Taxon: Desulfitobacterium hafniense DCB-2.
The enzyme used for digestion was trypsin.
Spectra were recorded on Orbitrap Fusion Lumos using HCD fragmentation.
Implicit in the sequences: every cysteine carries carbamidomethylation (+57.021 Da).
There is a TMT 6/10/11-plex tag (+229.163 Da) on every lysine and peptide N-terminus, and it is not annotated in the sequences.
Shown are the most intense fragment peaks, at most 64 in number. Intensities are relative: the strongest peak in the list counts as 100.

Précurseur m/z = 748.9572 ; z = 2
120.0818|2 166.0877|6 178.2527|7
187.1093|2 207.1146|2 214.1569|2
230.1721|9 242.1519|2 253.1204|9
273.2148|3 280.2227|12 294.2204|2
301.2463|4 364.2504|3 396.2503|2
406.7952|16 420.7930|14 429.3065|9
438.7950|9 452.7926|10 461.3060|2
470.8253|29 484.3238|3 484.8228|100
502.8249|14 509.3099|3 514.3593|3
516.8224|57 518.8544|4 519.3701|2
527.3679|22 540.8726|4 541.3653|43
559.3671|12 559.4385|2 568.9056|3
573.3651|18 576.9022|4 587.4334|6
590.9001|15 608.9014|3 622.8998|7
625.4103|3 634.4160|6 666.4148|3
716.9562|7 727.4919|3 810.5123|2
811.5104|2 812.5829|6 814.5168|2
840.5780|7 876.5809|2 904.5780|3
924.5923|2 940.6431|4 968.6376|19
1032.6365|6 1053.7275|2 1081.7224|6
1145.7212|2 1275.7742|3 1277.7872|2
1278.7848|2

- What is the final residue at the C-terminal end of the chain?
  Phenylalanine, written F.

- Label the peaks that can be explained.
  166.0877 y_1, 253.1204 y_2, 587.4334 b_1, 904.5780 b_4, 452.7926 b_4(2+), 1032.6365 b_5, 516.8224 b_5(2+), 1145.7212 b_6, 573.3651 b_6(2+), 622.8998 b_7(2+), 666.4148 b_8(2+), 727.4919 b_3-CH4SO, 840.5780 b_4-CH4SO, 968.6376 b_5-CH4SO, 1081.7224 b_6-CH4SO, 559.4385 a_1, 876.5809 a_4, 716.9562 precursor-CH4SO(2+), 120.0818 imm F, 230.1721 tag ion

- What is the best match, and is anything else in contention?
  {"KM[+15.9949]GLQIVSF": "confident, 99%"}

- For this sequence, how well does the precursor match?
  Theoretical m/z 748.9492; mass error +10.7 ppm.

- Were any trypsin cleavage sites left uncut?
  n = 1; after K1.

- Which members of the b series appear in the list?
  b1, b4, b5, b6, b7 and b8.

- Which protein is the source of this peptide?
  Band 7 protein (Dhaf_3314, B8G2I2), residues 175 to 183.